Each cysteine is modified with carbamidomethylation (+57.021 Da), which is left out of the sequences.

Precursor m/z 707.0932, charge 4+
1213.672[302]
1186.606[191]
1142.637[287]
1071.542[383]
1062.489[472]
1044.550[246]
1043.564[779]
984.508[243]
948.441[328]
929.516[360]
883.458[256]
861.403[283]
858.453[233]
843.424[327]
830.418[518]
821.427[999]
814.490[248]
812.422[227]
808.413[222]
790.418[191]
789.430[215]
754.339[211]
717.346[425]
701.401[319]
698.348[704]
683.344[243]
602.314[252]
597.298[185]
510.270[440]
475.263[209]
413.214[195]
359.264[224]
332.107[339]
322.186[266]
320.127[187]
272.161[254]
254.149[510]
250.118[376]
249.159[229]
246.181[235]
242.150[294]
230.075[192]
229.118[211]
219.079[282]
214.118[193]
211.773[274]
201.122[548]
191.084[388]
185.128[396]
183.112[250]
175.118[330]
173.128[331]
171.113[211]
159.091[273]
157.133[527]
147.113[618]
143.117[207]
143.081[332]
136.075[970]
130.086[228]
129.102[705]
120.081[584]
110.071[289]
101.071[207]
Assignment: VEKDSTGLVNYLTDDLNSYTSPHEK [99%]
Mods: none
Theoretical neutral mass: 2824.3403 Da
Error: +1.2 ppm
Matched intensity: 45%
Bonds covered: 13 of 24
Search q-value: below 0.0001
Organism: Mus musculus
Neutral mass: 2824.344 Da
Explained peaks: 110.071 immonium H, 129.102 y1-18, 130.086 y1-17, 136.075 immonium Y, 147.113 y1, 201.122 a2, 229.118 b2, 254.149 internal TGL-18, 272.161 internal TGL, 332.107 internal TDD, 413.214 y3, 510.270 y4, 597.298 y5, 698.348 y6, 717.346 b7, 812.422 b8-18, 830.418 b8, 861.403 y7, 929.516 b9, 948.441 y8, 1043.564 b10, 1044.550 b10 isotope, 1062.489 y9

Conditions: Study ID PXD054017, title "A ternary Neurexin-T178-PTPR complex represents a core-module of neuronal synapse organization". Species in the dataset: Mus musculus and Rattus norvegicus. Recorded for this sample: material: brain membrane fraction; treatment: none (input membranes); method: Q Exactive HF-X, HCD top25. Digestion enzyme: trypsin. Which fragmentation method? HCD.